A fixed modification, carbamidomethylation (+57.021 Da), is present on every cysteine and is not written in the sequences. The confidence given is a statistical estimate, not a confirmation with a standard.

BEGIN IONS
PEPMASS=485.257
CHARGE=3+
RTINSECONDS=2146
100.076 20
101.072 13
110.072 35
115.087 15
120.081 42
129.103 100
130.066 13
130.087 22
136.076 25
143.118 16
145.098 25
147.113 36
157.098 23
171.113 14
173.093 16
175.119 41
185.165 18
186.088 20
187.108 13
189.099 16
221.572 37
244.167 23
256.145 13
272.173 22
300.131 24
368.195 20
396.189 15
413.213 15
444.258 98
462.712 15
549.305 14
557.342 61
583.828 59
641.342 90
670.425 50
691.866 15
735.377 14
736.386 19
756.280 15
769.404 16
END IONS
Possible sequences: {"ATDGALRPMPTAPR": "99%"}
PTMs: none
Bond coverage: 7 of 13
Protein match: Semaphorin-3F (SEMA3F, Q13275)
Neutral mass: 1452.749 Da
Residues the ladder does not order: G4-R7, P8-P10, T11-A12
Peak labels: 145.098 a2 | 173.093 b2 | 175.119 y1 | 272.173 y2 | 444.258 y4 | 583.828 y11²⁺ | 641.342 y12²⁺ | 691.866 y13²⁺ | 769.404 y7

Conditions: Source organism: Homo sapiens. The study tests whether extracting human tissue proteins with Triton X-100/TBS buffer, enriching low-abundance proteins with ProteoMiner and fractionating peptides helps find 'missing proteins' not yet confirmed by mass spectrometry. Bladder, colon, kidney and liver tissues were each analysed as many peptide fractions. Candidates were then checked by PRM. The sample: material: bladder tissue; method: LC-MS/MS, Q Exactive HF. The enzyme used for digestion was trypsin. Dissociation method: HCD.